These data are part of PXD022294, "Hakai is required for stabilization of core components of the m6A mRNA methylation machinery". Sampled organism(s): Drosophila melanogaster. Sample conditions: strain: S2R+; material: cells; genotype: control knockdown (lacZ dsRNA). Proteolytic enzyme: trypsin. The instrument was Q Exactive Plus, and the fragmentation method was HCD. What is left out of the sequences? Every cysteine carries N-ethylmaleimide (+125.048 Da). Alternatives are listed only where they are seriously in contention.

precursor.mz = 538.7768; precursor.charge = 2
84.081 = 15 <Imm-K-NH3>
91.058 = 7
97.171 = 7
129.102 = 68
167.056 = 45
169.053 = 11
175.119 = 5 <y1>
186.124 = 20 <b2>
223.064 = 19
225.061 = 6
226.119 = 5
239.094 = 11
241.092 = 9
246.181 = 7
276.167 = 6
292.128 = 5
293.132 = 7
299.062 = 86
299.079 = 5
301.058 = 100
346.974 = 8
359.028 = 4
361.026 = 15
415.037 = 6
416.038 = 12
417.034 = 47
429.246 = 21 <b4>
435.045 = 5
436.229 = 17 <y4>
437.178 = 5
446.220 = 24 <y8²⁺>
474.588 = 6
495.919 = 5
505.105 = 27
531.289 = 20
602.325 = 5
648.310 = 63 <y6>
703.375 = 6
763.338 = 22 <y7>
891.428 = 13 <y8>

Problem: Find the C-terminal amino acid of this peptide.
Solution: Arginine, i.e. R.

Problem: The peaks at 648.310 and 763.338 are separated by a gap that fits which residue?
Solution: The spacing of 115.028 matches aspartate (D), whose residue mass is 115.027.

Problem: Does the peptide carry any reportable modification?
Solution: Modifications to report: none.

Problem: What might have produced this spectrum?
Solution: {"GKKDPDGGFR": "firm, 99%"}

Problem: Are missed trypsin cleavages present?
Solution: 2 in total, after K2 and K3.

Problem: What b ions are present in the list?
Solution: b2 and b4.